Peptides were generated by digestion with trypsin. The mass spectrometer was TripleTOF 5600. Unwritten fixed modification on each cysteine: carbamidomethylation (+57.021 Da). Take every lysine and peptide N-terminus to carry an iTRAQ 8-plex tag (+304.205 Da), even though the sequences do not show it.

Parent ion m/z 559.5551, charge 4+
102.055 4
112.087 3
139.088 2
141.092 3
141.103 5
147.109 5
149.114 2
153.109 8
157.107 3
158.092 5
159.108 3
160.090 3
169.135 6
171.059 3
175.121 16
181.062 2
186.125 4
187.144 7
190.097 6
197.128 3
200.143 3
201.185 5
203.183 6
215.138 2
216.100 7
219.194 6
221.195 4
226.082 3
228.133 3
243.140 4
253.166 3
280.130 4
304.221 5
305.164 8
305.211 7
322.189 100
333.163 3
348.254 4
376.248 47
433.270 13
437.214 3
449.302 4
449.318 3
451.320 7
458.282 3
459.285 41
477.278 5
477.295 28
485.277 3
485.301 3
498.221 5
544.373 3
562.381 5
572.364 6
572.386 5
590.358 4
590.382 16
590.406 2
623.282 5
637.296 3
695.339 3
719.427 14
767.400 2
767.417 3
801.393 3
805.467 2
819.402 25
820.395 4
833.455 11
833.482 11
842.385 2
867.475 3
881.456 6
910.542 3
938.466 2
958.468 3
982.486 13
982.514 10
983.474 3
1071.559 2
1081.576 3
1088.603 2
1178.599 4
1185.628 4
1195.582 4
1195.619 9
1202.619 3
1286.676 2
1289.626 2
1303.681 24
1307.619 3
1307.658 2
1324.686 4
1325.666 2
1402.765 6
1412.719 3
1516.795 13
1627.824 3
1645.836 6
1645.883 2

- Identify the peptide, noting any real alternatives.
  {"ATLENVTNLRPVGEDFR": "confident"}

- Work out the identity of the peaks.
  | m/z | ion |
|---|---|
| 175.121 | y1 |
| 322.189 | y2 |
| 437.214 | y3 |
| 623.282 | y5 |
| 819.402 | y7 |
| 1088.603 | y9 |
| 1202.619 | y10 |
| 1303.681 | y11 |
| 1402.765 | y12 |
| 1516.795 | y13 |
| 1645.836 | y14 |
| 376.248 | b1 |
| 477.295 | b2 |
| 590.382 | b3 |
| 719.427 | b4 |
| 833.455 | b5 |
| 157.107 | y1-18 |
| 158.092 | y1-17 |
| 305.164 | y2-17 |
| 801.393 | y7-18 |
| 958.468 | y8-17 |
| 1071.559 | y9-17 |
| 1627.824 | y14-18 |
| 459.285 | b2-18 |
| 572.364 | b3-18 |
| 348.254 | a1 |
| 449.302 | a2 |
| 562.381 | a3 |
| 169.135 | PV-28 internal |
| 187.144 | TL-28 internal |
| 197.128 | PV internal |
| 215.138 | TL internal |
| 216.100 | TN internal |
| 228.133 | NL internal |
| 498.221 | PVGED internal |
| 102.055 | imm E |
| 112.087 | imm R-17 |
| 305.211 | intact tag |

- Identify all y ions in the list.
  y1, y2, y3, y5, y7, y9, y10, y11, y12, y13 and y14.

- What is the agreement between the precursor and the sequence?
  Taking 559.5563 as the calculated m/z, the error equals -2.2 ppm.

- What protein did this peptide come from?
  CXXC motif containing zinc binding protein (Czib, Q8BHG2), residues 10 to 26.